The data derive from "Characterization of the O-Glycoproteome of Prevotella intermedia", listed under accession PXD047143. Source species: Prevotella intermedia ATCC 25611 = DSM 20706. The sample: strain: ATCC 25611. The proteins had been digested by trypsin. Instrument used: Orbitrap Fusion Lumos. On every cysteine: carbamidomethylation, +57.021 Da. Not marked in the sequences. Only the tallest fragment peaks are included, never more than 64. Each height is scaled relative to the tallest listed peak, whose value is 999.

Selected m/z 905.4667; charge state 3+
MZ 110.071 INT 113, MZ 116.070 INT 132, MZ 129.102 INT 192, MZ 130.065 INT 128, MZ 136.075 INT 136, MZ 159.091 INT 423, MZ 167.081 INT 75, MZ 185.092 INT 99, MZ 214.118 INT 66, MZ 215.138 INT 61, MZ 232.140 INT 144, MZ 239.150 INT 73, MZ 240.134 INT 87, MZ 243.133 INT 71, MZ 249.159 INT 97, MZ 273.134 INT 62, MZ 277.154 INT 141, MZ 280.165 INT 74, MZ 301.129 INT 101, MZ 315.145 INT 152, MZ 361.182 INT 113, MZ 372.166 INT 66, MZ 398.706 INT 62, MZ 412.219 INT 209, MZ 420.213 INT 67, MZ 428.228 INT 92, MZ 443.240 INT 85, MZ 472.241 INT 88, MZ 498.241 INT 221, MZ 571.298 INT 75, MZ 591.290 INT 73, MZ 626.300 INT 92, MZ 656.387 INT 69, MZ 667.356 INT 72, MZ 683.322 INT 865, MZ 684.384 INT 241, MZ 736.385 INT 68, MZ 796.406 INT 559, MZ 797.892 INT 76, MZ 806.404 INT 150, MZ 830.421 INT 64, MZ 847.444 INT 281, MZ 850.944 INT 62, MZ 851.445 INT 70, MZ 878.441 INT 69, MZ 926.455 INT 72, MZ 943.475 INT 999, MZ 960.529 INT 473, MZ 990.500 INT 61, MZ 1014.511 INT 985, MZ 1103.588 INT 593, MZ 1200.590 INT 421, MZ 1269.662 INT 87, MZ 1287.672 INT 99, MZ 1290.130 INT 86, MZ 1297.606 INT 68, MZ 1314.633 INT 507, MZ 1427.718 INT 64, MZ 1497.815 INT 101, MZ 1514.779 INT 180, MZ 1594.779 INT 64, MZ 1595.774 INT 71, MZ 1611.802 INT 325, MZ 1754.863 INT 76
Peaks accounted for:
- 232.140: y_2 +GR
- 361.182: y_3 +E
- 498.241: y_4 +H
- 626.300: y_5 +Q
- 683.322: y_6 +G
- 796.406: y_7 +L
- 398.706: y_7²⁺
- 943.475: y_8 +F
- 472.241: y_8²⁺
- 1014.511: y_9 +A
- 1200.590: y_10 +W
- 1314.633: y_11 +N
- 1427.718: y_12 +I
- 1611.802: y_14 +PS
- 806.404: y_14²⁺
- 1754.863: y_15 +E[Methyl]
- 443.240: b_3 +KQW
- 571.298: b_4 +Q
- 684.384: b_5 +I
- 847.444: b_6 +Y
- 960.529: b_7 +I
- 1103.588: b_8 +E[Methyl]
- 1287.672: b_10 +PS
- 850.944: b_13²⁺ +INW
- 926.455: y_8-NH3
- 1297.606: y_11-NH3
- 1594.779: y_14-NH3
- 797.892: y_14-NH3²⁺
- 239.150: b_2-H2O
- 240.134: b_2-NH3
- 667.356: b_5-NH3
- 830.421: b_6-NH3
- 1269.662: b_10-H2O
- 656.387: a_5
- 167.081: internal PS-H2O
- 185.092: internal PS
- 249.159: internal IY-CO
- 273.134: internal NW-CO
- 277.154: internal IY
- 301.129: internal NW
- 315.145: internal QW
- 372.166: internal NWA
- 412.219: internal PSIN
- 420.213: internal YIE[Methyl]
- 428.228: internal WQI
- 591.290: internal WQIY
- 110.071: immonium H
- 136.075: immonium Y
- 159.091: immonium W
- 851.445: b_13²⁺ iso1
- 1595.774: y_14-NH3 iso1
Candidate: KQWQIYIE[Methyl]PSINWAFLGQHEGR (very likely)
Precursor mass error: +0.7 ppm | Matched intensity: 89% | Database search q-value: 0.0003 | Neutral mass: 2713.378 Da | Order not fixed by the main ion series: K1-W3, P9-S10, G21-R22